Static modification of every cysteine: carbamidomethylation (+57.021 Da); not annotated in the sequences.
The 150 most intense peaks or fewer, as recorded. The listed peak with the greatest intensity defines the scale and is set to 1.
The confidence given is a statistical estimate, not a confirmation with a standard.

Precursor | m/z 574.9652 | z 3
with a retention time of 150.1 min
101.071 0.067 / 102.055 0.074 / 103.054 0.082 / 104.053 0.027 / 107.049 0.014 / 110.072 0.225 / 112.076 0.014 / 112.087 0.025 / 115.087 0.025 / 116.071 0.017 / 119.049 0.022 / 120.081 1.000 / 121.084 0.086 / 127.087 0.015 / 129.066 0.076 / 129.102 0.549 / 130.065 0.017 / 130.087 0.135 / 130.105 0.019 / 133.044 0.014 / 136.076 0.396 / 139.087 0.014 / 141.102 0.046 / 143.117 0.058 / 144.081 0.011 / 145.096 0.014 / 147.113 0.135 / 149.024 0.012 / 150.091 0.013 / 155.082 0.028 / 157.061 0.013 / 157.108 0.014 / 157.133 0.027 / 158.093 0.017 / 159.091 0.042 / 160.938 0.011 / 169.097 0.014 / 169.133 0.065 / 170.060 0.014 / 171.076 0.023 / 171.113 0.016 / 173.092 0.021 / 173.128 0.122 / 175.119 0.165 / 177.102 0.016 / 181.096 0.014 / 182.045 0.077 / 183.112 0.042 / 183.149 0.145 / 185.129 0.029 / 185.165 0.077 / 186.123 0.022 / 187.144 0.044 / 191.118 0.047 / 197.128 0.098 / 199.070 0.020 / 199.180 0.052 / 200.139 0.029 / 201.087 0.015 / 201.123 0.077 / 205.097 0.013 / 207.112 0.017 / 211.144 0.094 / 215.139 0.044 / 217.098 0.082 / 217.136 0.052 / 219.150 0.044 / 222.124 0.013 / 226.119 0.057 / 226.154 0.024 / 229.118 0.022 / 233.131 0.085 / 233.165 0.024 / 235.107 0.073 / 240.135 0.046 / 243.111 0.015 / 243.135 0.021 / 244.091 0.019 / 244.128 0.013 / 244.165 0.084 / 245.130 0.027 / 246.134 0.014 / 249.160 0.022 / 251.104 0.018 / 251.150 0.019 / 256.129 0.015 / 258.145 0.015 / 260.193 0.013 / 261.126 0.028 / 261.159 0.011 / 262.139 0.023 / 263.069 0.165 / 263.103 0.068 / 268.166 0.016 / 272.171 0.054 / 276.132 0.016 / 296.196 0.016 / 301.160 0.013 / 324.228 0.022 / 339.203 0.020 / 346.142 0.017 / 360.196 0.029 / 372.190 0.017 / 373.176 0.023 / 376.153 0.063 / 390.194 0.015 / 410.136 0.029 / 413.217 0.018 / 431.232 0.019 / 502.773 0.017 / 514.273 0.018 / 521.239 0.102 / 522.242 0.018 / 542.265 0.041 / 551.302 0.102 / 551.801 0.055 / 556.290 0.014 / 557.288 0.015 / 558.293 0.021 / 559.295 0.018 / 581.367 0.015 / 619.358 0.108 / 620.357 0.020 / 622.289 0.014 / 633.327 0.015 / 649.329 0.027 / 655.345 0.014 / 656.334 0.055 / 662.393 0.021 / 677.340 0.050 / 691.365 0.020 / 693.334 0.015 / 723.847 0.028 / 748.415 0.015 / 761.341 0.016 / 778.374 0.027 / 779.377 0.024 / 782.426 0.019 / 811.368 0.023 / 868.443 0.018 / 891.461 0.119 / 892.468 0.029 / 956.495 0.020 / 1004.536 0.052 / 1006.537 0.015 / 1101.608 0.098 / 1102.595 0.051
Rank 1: FDM[+15.9949]IVPILEKMQDK
Confidence: 99%
Modified residues: oxidation on M3; Molecular formula: C77H127N17O23S2; Monoisotopic mass: 1721.8732 Da; Precursor error: +0.3 ppm; Observed mass: 1721.874 Da; Residues the ladder does not order: F1-D2, I4-V5
Matched peaks: y1 (147.113), y2 (262.139), y3 (390.194), y4 (521.239), y4^2 (261.126), y5 (649.329), y6 (778.374), y7 (891.461), y8 (1004.536), y8^2 (502.773), y9 (1101.608), y9^2 (551.302), b2 (263.103), b3 (410.136), b5 (622.289), y1-H2O (129.102), y1-NH3 (130.087), y2-H2O (244.128), y3-H2O (372.190), y3-NH3 (373.176), y6-NH3 (761.341), b3-CH4SO (346.142), b5-CH4SO (558.293), b6-CH4SO (655.345), a2 (235.107), internal-PIL (324.228), internal-M[+15.9949]IV (360.196), internal-DM[+15.9949]I (376.153), internal-PILEK (581.367), Q immonium (101.071), E immonium (102.055), M immonium (104.053), F immonium (120.081), F immonium iso1 (121.084), y1-H2O iso1 (130.105), y4 iso1 (522.242), y9^2 iso1 (551.801), y6 iso1 (779.377), y7 iso1 (892.468)

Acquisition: The sample derives from Homo sapiens. Sample details: material: primary fibroblasts; treatment: interleukin 1-beta; extract: cytoplasmic fraction; method: Q Exactive, data-dependent, label-free. The digest was prepared with trypsin. Fragmented by HCD.